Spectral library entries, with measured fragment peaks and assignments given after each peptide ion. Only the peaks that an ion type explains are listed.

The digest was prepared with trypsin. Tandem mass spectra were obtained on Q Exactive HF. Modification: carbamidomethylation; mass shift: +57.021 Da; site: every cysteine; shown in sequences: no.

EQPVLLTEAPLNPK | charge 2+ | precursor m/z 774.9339
m=568.343 h=100 = y5; m=169.133 h=83 = internal-PV-28; m=869.468 h=75 = y8; m=310.210 h=72 = internal-PVL; m=982.556 h=52 = y9;
m=197.128 h=48 = internal-PV; m=1095.631 h=48 = y10; m=240.097 h=45 = b2-18; m=1291.759 h=40 = y12; m=639.379 h=39 = y6;
m=436.216 h=39 = b4-18; m=325.186 h=34 = internal-QPV; m=258.107 h=33 = b2; m=358.208 h=20 = y3; m=244.164 h=19 = y2;
m=768.427 h=14 = y7; m=337.150 h=13 = b3-18
Conf.: very high, 99%